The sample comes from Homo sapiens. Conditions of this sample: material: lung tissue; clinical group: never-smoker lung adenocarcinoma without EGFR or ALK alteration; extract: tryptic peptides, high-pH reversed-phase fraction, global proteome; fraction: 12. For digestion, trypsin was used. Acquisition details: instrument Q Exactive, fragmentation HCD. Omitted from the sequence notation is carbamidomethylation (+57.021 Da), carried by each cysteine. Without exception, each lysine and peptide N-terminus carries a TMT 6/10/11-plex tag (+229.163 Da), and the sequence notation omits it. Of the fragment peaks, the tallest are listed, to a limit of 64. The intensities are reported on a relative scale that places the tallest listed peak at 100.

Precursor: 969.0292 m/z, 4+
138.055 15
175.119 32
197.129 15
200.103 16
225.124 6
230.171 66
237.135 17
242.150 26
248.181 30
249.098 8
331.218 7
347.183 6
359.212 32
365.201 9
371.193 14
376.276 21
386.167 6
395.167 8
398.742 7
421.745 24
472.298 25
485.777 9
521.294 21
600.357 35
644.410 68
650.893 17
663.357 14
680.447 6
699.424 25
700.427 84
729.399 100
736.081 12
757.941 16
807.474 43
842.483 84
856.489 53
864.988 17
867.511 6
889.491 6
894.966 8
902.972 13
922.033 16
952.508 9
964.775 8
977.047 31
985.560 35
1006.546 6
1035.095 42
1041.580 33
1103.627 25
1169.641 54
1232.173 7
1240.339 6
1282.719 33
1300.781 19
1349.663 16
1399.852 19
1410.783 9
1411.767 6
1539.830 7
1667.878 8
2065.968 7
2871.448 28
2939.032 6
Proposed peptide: EIQELQAQIQEQHVQIDVDVSKPDLTAALR [secure, 99%]
From protein: Vimentin (VIM, P08670)
Species: Homo sapiens
Neutral mass: 3872.088 Da
Peak labels: {"y1": 175.119, "internal QA": 200.103, "whole tag": 230.171, "internal HV": 237.135, "internal IQ": 242.150, "a1": 331.218, "b1": 359.212, "internal IQE": 371.193, "internal QEQ": 386.167, "internal EQH": 395.167, "b2": 472.298, "b3": 600.357, "y6": 644.410, "y10 2+": 650.893, "y11 2+": 700.427, "b4": 729.399, "y18 3+": 736.081, "y12 2+": 757.941, "y13 2+": 807.474, "b5": 842.483, "y8": 856.489, "y14 2+": 864.988, "b13 2+": 902.972, "b14 2+": 952.508, "parent-NH3 4+": 964.775, "y16-NH3 2+": 977.047, "y16 2+": 985.560, "b22 3+": 1006.546, "y17 2+": 1035.095, "b7": 1041.580, "y18 2+": 1103.627, "b8": 1169.641, "y20 2+": 1232.173, "b9": 1282.719, "y10": 1300.781, "y11": 1399.852, "b10": 1410.783, "b11": 1539.830, "b12": 1667.878}